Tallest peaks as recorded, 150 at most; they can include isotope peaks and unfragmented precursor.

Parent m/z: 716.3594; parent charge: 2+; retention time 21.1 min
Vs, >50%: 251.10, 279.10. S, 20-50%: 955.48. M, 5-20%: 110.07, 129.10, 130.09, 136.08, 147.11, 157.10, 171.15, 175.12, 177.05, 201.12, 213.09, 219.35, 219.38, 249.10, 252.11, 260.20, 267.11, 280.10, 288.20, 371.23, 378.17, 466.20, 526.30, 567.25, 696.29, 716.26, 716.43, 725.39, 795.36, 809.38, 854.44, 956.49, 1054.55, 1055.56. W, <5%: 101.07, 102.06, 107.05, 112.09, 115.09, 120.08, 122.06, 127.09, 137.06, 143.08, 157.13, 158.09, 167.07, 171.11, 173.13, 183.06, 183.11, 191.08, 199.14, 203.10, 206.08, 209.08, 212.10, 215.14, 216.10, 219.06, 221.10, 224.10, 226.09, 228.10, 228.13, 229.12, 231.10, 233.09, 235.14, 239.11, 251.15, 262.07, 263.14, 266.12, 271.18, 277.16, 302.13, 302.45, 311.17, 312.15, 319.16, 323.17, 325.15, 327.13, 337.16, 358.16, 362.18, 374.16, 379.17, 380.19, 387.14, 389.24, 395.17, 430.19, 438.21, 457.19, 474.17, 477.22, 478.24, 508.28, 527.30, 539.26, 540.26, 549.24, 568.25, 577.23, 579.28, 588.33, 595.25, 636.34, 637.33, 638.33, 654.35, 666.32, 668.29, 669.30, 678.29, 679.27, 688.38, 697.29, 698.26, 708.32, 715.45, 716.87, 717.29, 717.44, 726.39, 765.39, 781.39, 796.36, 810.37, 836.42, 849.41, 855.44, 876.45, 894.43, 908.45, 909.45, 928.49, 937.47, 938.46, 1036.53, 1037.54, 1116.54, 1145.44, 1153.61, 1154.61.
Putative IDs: {"DYVVTEAQHELK": 0.99}
Mods: none; Chemical formula: C63H98N16O22; Monoisotopic mass: 1430.7042 Da; Explained intensity: 62%; Protein's organism: Saccharomyces cerevisiae; Precursor neutral mass: 1430.704 Da; Specificity: one end was not made by the enzyme; Residues the ladder does not order: D1-Y2
Explained peaks:
  251.10 a2
  279.10 b2
  955.48 y8
  378.17 b3
  526.30 y4
  136.08 imm Y
  129.10 y1-H2O
  110.07 imm H
  1054.55 y9
  267.11 internal-HE
  725.39 y6
  147.11 y1
  252.11 a2 isotope
  956.49 y8 isotope
  171.15 internal-VV-CO
  280.10 b2 isotope
  130.09 y1-NH3
  854.44 y7
  466.20 internal-EAQH
  1055.56 y9 isotope
  201.12 internal-VT
  249.10 internal-HE-H2O
  371.23 y3-H2O
  260.20 y2
  199.14 internal-VV
  380.19 internal-HEL
  389.24 y3
  173.13 internal-VT-CO
  855.44 y7 isotope
  231.10 internal-TE
  527.30 y4 isotope
  235.14 internal-YV-CO
  395.17 internal-QHE
  654.35 y5
  637.33 y5-NH3
  379.17 b3 isotope
  101.07 imm Q
  337.16 internal-AQH
  263.14 internal-YV
  636.34 y5-H2O
  478.24 y8²⁺
  430.19 internal-TEAQ
  836.42 y7-H2O
  239.11 internal-HE-CO
  937.47 y8-H2O
  508.28 y4-H2O
  183.11 internal-VT-H2O
  302.13 internal-TEA
  102.06 imm E
  266.12 internal-QH
  1036.53 y9-H2O
  203.10 internal-TE-CO
  938.46 y8-NH3
  1037.54 y9-H2O isotope

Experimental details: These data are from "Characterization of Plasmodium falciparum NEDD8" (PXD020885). Sample source (organism): Saccharomyces cerevisiae. Sample conditions: strain: BY4741; material: anti-HA immunoprecipitate of cell lysate; genotype: rub1 deletion expressing HA-tagged P. falciparum NEDD8; treatment: anti-HA immunoprecipitation; medium: YPD; extract: in-gel tryptic digest. Protein cleavage by trypsin. Spectra were acquired by HCD fragmentation; the instrument was Q Exactive HF.